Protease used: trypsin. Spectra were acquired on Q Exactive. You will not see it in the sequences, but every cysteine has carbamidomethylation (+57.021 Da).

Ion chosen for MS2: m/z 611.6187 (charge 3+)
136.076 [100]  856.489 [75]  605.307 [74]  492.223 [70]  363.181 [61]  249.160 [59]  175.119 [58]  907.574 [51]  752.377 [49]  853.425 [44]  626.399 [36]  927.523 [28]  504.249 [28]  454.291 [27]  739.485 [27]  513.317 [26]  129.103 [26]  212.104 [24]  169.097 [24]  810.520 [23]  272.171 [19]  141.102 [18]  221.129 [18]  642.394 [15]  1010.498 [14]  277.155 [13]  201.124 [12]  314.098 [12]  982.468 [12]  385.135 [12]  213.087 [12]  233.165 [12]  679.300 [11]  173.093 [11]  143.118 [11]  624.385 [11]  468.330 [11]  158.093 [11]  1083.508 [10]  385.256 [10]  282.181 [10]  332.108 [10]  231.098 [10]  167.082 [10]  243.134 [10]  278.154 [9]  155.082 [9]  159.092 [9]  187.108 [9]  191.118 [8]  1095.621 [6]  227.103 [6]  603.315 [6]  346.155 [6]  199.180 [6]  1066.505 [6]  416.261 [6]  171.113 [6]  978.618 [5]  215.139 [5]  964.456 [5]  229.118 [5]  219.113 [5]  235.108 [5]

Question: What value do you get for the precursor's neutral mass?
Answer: In daltons, 1831.834, from (m/z − 1.00728) × 3.

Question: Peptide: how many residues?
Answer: Length: 16 residues.

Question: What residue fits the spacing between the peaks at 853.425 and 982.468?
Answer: The residue matching the gap of 129.043 is glutamate (E), residue mass 129.043.

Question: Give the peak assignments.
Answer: 175.12: y1, 363.18: y3, 492.22: y4, 605.31: y5, 752.38: y6, 853.43: y7, 982.47: y8, 1083.51: y9, 277.16: b2, 679.30: b6, 158.09: y1-NH3, 346.16: y3-NH3, 964.46: y8-H2O, 249.16: a2, 155.08: int(TA-H2O), 173.09: int(TA), 201.12: int(LD-CO), 213.09: int(TE-H2O), 215.14: int(LE-CO), 229.12: int(LD), 231.10: int(TE), 243.13: int(LE), 314.10: int(DDT-H2O), 332.11: int(DDT), 136.08: imm. Y

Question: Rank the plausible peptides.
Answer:
1) YLDDTAATETFLEGMR - 0.99
Further peaks fit a co-eluting peptide: RLVVSSVDAPALLQLPR (3+, m/z 612.04): 272.17: y2, 385.26: y3, 468.33: b4, 513.32: y4, 626.40: y5, 642.39: b6, 739.49: y6, 810.52: y7, 856.49: b8, 907.57: y8, 927.52: b9, 1095.62: b11